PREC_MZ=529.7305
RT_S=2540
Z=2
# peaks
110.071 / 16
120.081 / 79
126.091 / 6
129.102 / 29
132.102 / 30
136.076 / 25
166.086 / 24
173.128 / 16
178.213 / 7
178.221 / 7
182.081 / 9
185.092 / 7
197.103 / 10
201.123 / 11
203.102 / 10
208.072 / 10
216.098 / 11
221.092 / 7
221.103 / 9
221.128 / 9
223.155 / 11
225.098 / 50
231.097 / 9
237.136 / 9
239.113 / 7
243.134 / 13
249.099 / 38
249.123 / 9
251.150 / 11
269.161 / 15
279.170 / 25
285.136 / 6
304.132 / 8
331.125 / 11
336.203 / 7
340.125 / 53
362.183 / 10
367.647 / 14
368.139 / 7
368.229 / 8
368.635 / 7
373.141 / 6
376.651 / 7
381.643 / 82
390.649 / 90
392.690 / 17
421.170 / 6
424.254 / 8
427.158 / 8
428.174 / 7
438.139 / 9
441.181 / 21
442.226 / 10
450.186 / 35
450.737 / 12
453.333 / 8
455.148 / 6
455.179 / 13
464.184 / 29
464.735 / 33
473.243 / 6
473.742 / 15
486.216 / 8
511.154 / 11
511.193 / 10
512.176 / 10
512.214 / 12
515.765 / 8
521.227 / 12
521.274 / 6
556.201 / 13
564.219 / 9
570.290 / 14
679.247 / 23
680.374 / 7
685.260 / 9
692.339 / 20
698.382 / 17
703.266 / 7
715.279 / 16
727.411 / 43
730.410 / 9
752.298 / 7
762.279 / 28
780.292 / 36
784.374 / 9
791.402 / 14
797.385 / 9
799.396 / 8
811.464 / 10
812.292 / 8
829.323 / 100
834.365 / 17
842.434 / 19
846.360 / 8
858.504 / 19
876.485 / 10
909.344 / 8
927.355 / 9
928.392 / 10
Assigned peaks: y1 +L (132.102); y2 +F (279.170); b3 +DHS (340.125); b4 +S (427.158); b5 +E (556.201); b7 +SH (780.292); b7²⁺ (390.649); b8 +F (927.355); b8²⁺ (464.184); b7-H2O (762.279); b7-H2O²⁺ (381.643); b8-H2O (909.344); b8-H2O²⁺ (455.179); a2 (225.098); a7 (752.298); imm H (110.071); imm F (120.081)
First choice: DHSSESHFL 95%
Modified residues: none
Chemical formula: C45H63N13O17
Calculated monoisotopic mass: 1057.4465 Da
Error: -0.0 ppm
Matched intensity: 34%
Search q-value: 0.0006
Order taken from the database: D1-S3, S6-H7
Another precursor seems to contribute: SQDPNRVEL, 2+, precursor 529.27. Ions: b2 (216.098); b3 (331.125); y6 (727.411); b7 (797.385); y7 (842.434)

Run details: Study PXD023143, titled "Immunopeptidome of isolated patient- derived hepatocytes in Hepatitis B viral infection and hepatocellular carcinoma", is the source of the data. Organism of origin: Homo sapiens. No protease was added before measurement. The instrument was Orbitrap Fusion Lumos, and the fragmentation method was HCD.